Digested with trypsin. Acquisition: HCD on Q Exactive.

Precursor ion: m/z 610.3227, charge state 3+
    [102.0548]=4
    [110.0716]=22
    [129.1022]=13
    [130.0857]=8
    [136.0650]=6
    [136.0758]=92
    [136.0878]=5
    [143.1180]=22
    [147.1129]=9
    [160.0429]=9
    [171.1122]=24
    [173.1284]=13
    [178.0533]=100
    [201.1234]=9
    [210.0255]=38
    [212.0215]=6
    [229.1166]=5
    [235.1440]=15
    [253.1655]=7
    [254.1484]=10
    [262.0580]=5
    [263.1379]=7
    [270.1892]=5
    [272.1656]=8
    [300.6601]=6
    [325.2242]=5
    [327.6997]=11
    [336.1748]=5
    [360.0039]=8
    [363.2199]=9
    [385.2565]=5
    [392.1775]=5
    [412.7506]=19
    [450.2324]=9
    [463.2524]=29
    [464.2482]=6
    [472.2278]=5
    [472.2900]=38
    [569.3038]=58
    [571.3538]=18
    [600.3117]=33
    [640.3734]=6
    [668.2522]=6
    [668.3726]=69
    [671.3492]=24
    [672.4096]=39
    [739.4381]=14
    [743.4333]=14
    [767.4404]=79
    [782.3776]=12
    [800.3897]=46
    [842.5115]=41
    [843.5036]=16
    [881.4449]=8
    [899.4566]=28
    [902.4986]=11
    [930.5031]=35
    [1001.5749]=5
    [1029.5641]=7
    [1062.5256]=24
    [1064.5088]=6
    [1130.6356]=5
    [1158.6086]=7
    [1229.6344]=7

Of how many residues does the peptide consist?
Residues: 17.

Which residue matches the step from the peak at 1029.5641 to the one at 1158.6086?
The interval measures 129.0445 and matches glutamate (E), residue mass 129.0426.

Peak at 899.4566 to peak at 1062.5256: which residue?
A residue mass of 163.0633, that of tyrosine (Y), matches the observed gap of 163.0690.

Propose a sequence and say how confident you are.
1. LRPSDVVYVEAHGTGTK | confident, 99%

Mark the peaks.
y1 147.1129
y5 463.2524
y6 600.3117
y6^2 300.6601
y7 671.3492
y7^2 336.1748
y8 800.3897
y9 899.4566
y9^2 450.2324
y10 1062.5256
b2 270.1892
b5 569.3038
b6 668.3726
b7 767.4404
b8 930.5031
b9 1029.5641
b10 1158.6086
b11 1229.6344
y1-H2O 129.1022
y1-NH3 130.0857
y8-H2O 782.3776
y8-NH3^2 392.1775
y9-H2O 881.4449
b2-NH3 253.1655
a6 640.3734
a9 1001.5749
int. VE-CO 201.1234
int. VE 229.1166
int. VY-CO 235.1440
int. VY 263.1379
E immonium 102.0548
H immonium 110.0716
Y immonium 136.0758